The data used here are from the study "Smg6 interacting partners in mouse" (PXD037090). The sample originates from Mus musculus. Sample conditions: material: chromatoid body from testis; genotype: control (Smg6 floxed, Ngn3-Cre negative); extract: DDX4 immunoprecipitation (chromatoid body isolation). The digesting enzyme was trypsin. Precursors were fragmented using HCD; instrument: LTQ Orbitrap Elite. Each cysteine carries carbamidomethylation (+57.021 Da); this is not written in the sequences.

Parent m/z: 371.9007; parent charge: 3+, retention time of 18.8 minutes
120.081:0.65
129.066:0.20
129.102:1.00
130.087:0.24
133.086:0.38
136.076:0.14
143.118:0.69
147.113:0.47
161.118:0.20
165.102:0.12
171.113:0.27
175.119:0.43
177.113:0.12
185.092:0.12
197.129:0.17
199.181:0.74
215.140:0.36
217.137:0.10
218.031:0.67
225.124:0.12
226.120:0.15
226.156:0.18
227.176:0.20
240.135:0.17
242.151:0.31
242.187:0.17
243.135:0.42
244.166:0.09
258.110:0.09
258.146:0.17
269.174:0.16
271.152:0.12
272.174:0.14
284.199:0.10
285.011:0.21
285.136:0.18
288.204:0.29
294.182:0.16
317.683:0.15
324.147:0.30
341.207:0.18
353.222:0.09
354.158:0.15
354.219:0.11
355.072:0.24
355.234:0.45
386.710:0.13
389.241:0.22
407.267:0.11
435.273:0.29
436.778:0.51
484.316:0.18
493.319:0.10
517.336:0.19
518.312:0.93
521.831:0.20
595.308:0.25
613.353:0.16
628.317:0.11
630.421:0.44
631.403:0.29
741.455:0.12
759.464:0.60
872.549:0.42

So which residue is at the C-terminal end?
Lysine (K).

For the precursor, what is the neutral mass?
It comes to 1112.680 Da, via (m/z − 1.00728) × 3.

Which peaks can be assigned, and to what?
129.066 [b2]; 129.102 [y1-18]; 130.087 [y1-17]; 147.113 [y1]; 242.151 [b3]; 258.146 [y2-18]; 284.199 [int GLL]; 355.234 [b4]; 389.241 [y3]; 436.778 [y7^2+]; 484.316 [y8-18^2+]; 493.319 [y8^2+]; 517.336 [y4]; 521.831 [y9^2+]; 630.421 [y5]; 741.455 [y6-18]; 759.464 [y6]; 872.549 [y7]

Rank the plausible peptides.
AGLLELKIEK 99%

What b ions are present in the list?
b2, b3 and b4.

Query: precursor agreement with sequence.
The calculated m/z is 371.9008, so the error is -0.2 ppm.